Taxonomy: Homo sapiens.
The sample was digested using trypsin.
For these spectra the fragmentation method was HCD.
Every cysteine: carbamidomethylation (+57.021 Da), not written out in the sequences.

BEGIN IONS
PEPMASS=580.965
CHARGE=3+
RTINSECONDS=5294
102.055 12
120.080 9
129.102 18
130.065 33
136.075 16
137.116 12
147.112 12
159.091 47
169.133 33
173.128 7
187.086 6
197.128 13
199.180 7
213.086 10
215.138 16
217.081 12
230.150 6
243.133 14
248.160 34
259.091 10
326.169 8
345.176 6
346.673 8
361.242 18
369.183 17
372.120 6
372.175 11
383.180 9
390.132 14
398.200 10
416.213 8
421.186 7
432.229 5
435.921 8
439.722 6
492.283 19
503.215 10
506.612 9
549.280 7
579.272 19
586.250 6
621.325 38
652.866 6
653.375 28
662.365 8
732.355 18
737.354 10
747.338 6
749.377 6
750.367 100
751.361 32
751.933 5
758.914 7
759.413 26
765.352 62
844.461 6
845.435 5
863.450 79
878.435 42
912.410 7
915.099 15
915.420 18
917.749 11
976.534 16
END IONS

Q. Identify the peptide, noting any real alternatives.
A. TDKAYWLLEEMLTK (0.99)

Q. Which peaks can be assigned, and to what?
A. imm. E 102.055 | y1-H2O 129.102 | imm. Y 136.075 | y1 147.112 | imm. W 159.091 | int. LT-H2O 197.128 | int. LT 215.138 | b2 217.081 | y2-H2O 230.150 | int. LE 243.133 | y2 248.160 | int. EE 259.091 | b3 345.176 | y3 361.242 | int. EEM-H2O 372.120 | int. LEE 372.175 | b6(2+) 383.180 | int. EEM 390.132 | b4-H2O 398.200 | b4 416.213 | int. AYW 421.186 | y7(2+) 432.229 | b7(2+) 439.722 | y4 492.283 | int. LEEM 503.215 | int. KAYW 549.280 | b5 579.272 | y5 621.325 | y6-H2O 732.355 | a6 737.354 | b6-H2O 747.338 | y6 750.367 | b6 765.352 | y7-H2O 845.435 | y7 863.450 | b7 878.435 | y8 976.534

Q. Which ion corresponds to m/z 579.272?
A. m/z 579.272 is due to b5, that is, the first 5 residues (TDKAY), charge 1+.

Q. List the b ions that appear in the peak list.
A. b2, b3, b4, b5, b6 and b7.